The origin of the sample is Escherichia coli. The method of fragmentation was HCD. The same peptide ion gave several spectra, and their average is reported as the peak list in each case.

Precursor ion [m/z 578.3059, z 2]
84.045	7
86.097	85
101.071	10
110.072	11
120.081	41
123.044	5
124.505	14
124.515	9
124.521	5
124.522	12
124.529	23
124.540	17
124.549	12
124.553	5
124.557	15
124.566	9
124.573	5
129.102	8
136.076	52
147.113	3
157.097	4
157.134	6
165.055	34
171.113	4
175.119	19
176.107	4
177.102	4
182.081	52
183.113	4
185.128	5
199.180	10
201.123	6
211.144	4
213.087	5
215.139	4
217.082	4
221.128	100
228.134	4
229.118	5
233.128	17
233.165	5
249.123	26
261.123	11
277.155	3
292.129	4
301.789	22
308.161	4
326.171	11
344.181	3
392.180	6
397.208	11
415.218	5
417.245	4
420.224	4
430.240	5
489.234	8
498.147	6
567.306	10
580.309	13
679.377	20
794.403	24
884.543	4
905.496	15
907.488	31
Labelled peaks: {"y1 +R": 175.119, "y3 +IE": 417.245, "y4 +Y": 580.309, "y5 +V": 679.377, "y6 +D": 794.403, "y7 +L": 907.488, "b2 +TF": 249.123, "a2": 221.128, "int(LD-CO)": 201.123, "int(LD)": 229.118, "int(YI)": 277.155, "E-H2O immonium": 84.045, "L/I immonium": 86.097, "F immonium": 120.081, "Y immonium": 136.076}
Peptide call: TFLDVYIER - 0.99
PTMs: none; Monoisotopic mass: 1154.5972 Da; Share of listed intensity explained: 49%; Bond coverage: 6 of 8; Stretches of unproven order: T1-F2, I7-E8